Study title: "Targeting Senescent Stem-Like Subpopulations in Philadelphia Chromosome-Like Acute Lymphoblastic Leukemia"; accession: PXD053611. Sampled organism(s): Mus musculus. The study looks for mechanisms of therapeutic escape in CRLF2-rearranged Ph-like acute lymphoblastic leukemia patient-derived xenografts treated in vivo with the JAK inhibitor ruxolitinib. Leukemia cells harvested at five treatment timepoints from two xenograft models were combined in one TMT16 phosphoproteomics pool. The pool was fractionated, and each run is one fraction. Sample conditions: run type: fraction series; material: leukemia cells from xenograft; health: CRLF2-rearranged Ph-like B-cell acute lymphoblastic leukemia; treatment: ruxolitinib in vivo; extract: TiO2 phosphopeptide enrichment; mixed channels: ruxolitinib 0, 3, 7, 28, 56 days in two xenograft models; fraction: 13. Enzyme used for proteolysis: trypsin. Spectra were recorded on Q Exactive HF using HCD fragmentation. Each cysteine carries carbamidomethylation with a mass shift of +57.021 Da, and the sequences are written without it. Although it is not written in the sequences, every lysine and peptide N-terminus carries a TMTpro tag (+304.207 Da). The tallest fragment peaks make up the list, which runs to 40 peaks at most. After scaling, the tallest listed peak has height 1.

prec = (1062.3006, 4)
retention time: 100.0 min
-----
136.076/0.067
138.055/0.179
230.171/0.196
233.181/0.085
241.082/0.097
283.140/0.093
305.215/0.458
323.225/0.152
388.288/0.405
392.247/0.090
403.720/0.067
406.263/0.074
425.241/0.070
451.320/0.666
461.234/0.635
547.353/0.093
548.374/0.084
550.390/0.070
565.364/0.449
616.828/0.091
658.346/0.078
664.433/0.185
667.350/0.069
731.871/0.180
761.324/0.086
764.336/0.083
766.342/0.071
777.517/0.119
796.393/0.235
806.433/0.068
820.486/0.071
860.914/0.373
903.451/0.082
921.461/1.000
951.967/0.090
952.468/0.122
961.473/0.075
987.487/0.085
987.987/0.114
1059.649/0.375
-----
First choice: SREEDPTLTEEEISAMYSSVNKP(+15.99)GQSAHKP
Confidence in the match: 65%
Other candidates: SREEDPTLTEEEISAM(+15.99)YSSVNKPGQSAHKP (prob. 25%)
Source protein: Phosphoprotein associated with glycosphingolipid-enriched microdomains 1 (Pag1, Q3U1F9)
Species: Mus musculus
Precursor neutral mass: 4245.173 Da
Labelled peaks (first sequence): y2 548.37, b1 392.25, b4 806.43, b4++ 403.72, b5 921.46, b5++ 461.23, b8++ 616.83, b9++ 667.35, b10++ 731.87, b11++ 796.39, b12++ 860.91, b5-H2O 903.45, b9-H2O++ 658.35, b14-H2O++ 951.97, b15-H2O++ 987.49, b15-NH3++ 987.99, internal NK 547.35, imm. Y 136.08, cleaved tag 305.22, b14-H2O++ M+1 952.47